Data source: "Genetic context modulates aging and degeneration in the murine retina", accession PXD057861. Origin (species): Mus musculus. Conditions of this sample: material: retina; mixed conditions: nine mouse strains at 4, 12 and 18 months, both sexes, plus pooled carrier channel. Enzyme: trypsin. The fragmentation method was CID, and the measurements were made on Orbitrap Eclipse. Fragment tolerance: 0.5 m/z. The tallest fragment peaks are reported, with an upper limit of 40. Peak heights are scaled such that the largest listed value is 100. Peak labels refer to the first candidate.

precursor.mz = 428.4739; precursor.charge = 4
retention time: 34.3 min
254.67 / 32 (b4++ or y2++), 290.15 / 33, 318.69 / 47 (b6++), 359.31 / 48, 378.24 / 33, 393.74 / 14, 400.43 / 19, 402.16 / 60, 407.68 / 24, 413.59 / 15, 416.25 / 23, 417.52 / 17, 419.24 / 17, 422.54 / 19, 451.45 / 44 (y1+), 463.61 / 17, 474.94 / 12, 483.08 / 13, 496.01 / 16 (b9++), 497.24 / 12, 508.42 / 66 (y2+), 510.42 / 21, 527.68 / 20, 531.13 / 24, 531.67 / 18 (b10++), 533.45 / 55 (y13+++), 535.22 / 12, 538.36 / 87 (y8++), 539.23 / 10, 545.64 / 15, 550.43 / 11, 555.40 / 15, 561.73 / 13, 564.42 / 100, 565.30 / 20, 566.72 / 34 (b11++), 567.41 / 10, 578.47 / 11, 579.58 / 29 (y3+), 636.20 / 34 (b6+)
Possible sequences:
1) (ac)-AEQHGAPEQAAAGK(tmtpro) - 0.99
Chemical formula: C66[13C]7H116N20[15N]2O25
Bonds covered: 7 of 13
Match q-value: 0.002
Source protein: Beta-crystallin B3 (Crybb3, Q9JJU9)
Organism: Mus musculus